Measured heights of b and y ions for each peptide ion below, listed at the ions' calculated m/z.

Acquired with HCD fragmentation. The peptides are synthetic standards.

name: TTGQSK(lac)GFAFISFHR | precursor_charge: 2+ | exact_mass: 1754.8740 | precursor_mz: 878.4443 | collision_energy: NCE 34
m/z | intensity | label
175.119 | 33.4 | y1
203.103 | 16.9 | b2
312.178 | 16.9 | y2
388.183 | 6.8 | b4
459.246 | 10.6 | y3
475.215 | 4.0 | b5
546.278 | 43.5 | y4
659.362 | 19.0 | y5
806.431 | 28.3 | y6
877.468 | 37.3 | y7
879.421 | 10.9 | b8
1024.536 | 28.0 | y8
1081.558 | 100.0 | y9
1281.674 | 26.7 | y10
1368.706 | 42.9 | y11
1553.786 | 8.2 | y13

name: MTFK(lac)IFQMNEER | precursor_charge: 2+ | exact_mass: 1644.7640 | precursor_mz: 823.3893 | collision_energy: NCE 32
m/z | intensity | label
175.119 | 62.7 | y1
233.095 | 23.4 | b2
304.162 | 32.7 | y2
380.164 | 3.8 | b3
433.204 | 26.4 | y3
547.247 | 27.1 | y4
580.280 | 26.4 | b4
607.291 | 3.0 | b9 2+
678.288 | 45.5 | y5
806.346 | 66.3 | y6
840.432 | 5.2 | b6
953.415 | 96.3 | y7
1066.499 | 100.0 | y8
1213.574 | 1.6 | b9
1266.615 | 36.0 | y9
1413.683 | 20.8 | y10

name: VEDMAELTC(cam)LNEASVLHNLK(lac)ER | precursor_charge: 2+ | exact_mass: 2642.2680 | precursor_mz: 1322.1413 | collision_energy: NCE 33
m/z | intensity | label
175.119 | 36.8 | y1
229.118 | 17.3 | b2
304.162 | 22.1 | y2
344.145 | 81.1 | b3
475.186 | 8.4 | b4
504.278 | 33.0 | y3
546.223 | 24.7 | b5
617.362 | 33.1 | y4
675.265 | 36.1 | b6
731.405 | 74.9 | y5
788.349 | 13.7 | b7
868.464 | 100.0 | y6
889.397 | 9.5 | b8
981.548 | 88.0 | y7
1080.616 | 25.1 | y8
1167.648 | 65.4 | y9
1238.685 | 67.3 | y10
1367.728 | 43.9 | y11
1481.771 | 79.1 | y12
1594.855 | 36.5 | y13

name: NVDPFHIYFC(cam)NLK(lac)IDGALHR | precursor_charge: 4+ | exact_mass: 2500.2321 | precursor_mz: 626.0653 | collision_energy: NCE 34
m/z | intensity | label
175.119 | 37.1 | y1
214.119 | 18.9 | b2
277.164 | 7.5 | y5 2+
312.178 | 14.4 | y2
334.677 | 5.8 | y6 2+
391.219 | 7.3 | y7 2+
425.262 | 8.4 | y3
491.277 | 6.5 | y8 2+
496.299 | 6.2 | y4
547.819 | 4.1 | y9 2+
553.320 | 62.0 | y5
668.347 | 87.3 | y6
760.853 | 6.2 | b12 2+
781.432 | 100.0 | y7
981.548 | 49.9 | y8

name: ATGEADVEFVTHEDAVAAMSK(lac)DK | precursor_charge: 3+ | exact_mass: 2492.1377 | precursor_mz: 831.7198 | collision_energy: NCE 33
m/z | intensity | label
147.113 | 32.3 | y1
173.092 | 48.7 | b2
230.114 | 13.2 | b3
262.140 | 37.8 | y2
359.156 | 31.7 | b4
376.186 | 15.6 | y6 2+
462.256 | 29.0 | y3
549.288 | 64.4 | y4
680.328 | 48.9 | y5
687.322 | 44.8 | y12 2+
737.846 | 22.1 | y13 2+
751.365 | 62.8 | y6
787.380 | 9.4 | y14 2+
822.403 | 100.0 | y7
836.378 | 9.9 | b16 2+
860.914 | 29.2 | y15 2+
921.471 | 44.0 | y8
925.435 | 34.1 | y16 2+
974.970 | 26.6 | y17 2+
992.508 | 30.0 | y9
1032.483 | 29.0 | y18 2+
1068.002 | 34.5 | y19 2+
1107.535 | 46.1 | y10
1132.523 | 10.0 | y20 2+
1161.034 | 25.2 | y21 2+
1236.578 | 50.7 | y11
1373.637 | 39.2 | y12
1474.684 | 52.0 | y13
1573.753 | 12.3 | y14
1720.821 | 8.6 | y15

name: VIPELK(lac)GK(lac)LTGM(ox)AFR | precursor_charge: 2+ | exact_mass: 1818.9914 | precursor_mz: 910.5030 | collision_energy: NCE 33
m/z | intensity | label
175.119 | 67.2 | y1
213.160 | 7.4 | b2
310.213 | 3.8 | b3
322.187 | 23.3 | y2
393.224 | 27.7 | y3
540.260 | 8.4 | y4
597.281 | 62.5 | y5
698.329 | 100.0 | y6
811.413 | 98.7 | y7
1011.529 | 22.9 | y8
1068.551 | 88.1 | y9

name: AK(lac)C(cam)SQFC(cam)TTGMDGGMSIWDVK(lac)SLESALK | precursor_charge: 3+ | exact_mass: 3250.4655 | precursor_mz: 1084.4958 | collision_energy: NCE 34
m/z | intensity | label
147.113 | 69.5 | y1
272.160 | 73.6 | b2
418.266 | 51.6 | y4
547.309 | 44.8 | y5
660.393 | 35.4 | y6
747.425 | 100.0 | y7
947.541 | 57.7 | y8
1161.636 | 71.2 | y10
1347.715 | 81.4 | y11

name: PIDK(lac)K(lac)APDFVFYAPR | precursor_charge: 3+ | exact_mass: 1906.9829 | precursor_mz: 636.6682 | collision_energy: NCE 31
m/z | intensity | label
175.119 | 8.7 | y1
211.144 | 2.3 | b2
253.640 | 0.8 | y4 2+
272.172 | 17.1 | y2
326.171 | 10.2 | b3
327.174 | 7.0 | y5 2+
343.209 | 37.9 | y3
363.705 | 9.6 | b5 2+
376.708 | 0.5 | y6 2+
399.224 | 4.9 | b6 2+
447.750 | 1.8 | b7 2+
450.242 | 0.1 | y7 2+
505.264 | 2.4 | b8 2+
506.272 | 60.9 | y4
526.287 | 14.1 | b4
556.282 | 2.3 | y9 2+
578.798 | 3.1 | b9 2+
591.801 | 0.1 | y10 2+
628.332 | 2.3 | b10 2+
653.341 | 100.0 | y5
701.866 | 0.2 | b11 2+
726.403 | 25.8 | b5
752.409 | 24.9 | y6
783.398 | 0.3 | b12 2+
797.440 | 44.3 | b6
849.430 | 0.2 | y13 2+
867.443 | 0.2 | b14 2+
894.493 | 0.1 | b7
899.477 | 16.6 | y7
1009.520 | 18.9 | b8
1014.504 | 5.6 | y8
1111.557 | 10.6 | y9
1156.589 | 8.4 | b9
1182.594 | 0.8 | y10
1255.657 | 2.1 | b10
1382.710 | 0.1 | y11
1402.725 | 0.2 | b11

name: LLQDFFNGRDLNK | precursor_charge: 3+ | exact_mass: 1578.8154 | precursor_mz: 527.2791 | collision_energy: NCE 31
m/z | intensity | label
147.113 | 100.0 | y1
227.175 | 46.3 | b2
261.156 | 15.0 | y2
323.188 | 1.1 | y5 2+
351.698 | 3.7 | y6 2+
355.234 | 6.5 | b3
374.240 | 14.0 | y3
408.720 | 8.0 | y7 2+
470.261 | 2.0 | b4
489.267 | 5.4 | y4
555.788 | 36.2 | y9 2+
613.302 | 37.9 | y10 2+
645.368 | 6.2 | y5
677.331 | 52.3 | y11 2+
702.389 | 10.9 | y6
717.362 | 2.7 | b12 2+
733.873 | 21.0 | y12 2+
816.432 | 21.3 | y7
935.462 | 0.7 | b8
963.501 | 16.6 | y8
1110.569 | 12.6 | y9
1206.590 | 0.6 | b10
1225.596 | 14.5 | y10

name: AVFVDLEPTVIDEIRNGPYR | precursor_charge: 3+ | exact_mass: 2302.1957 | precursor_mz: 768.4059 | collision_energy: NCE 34
m/z | intensity | label
171.113 | 23.8 | b2
175.119 | 12.2 | y1
318.181 | 25.7 | b3
338.182 | 0.8 | y2
417.250 | 1.9 | b4
435.235 | 1.0 | y3
438.246 | 3.6 | y7 2+
492.257 | 2.8 | y4
502.767 | 19.5 | y8 2+
532.277 | 2.3 | b5
560.281 | 1.4 | y9 2+
606.299 | 3.9 | y5
616.823 | 2.3 | y10 2+
645.361 | 0.7 | b6
666.357 | 1.6 | y11 2+
716.881 | 3.5 | y12 2+
765.407 | 100.0 | y13 2+
774.403 | 0.8 | b7
829.928 | 23.0 | y14 2+
875.485 | 3.2 | y7
886.471 | 46.9 | y15 2+
934.991 | 3.4 | b17 2+
943.984 | 76.2 | y16 2+
993.518 | 30.9 | y17 2+
1004.527 | 5.1 | y8
1067.052 | 24.5 | y18 2+
1116.587 | 0.7 | y19 2+
1119.554 | 1.2 | y9
1232.638 | 1.0 | y10
1529.807 | 2.2 | y13